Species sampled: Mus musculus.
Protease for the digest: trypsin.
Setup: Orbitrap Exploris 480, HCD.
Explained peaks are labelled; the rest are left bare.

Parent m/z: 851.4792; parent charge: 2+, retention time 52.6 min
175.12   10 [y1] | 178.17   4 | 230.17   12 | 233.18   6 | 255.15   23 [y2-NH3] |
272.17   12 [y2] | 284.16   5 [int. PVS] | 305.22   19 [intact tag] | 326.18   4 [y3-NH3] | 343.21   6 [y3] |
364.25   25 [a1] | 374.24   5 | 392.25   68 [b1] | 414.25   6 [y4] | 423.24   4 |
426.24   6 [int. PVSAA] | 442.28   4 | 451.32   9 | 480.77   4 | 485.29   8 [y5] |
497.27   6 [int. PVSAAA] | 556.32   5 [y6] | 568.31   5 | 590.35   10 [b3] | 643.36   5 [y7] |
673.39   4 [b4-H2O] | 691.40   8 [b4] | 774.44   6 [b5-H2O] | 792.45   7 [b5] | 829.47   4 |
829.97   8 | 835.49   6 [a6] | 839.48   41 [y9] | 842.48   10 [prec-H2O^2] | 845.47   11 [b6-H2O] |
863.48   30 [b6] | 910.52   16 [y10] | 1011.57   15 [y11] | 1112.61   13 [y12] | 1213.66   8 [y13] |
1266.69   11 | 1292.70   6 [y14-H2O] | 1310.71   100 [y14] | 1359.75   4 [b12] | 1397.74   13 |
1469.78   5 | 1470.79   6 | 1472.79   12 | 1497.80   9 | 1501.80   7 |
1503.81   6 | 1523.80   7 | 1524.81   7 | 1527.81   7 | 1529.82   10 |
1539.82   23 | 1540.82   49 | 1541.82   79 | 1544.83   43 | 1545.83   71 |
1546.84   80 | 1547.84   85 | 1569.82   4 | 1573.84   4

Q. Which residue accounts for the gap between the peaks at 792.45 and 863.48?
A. Measured gap 71.03 versus residue mass 71.04: a match to alanine (A).

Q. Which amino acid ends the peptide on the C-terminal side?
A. Arginine, written R.

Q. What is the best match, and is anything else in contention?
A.
  (+304.21)-SPTTTAPVSAAAAPR [0.99]

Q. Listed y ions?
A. y1, y2, y3, y4, y5, y6, y7, y9, y10, y11, y12, y13 and y14.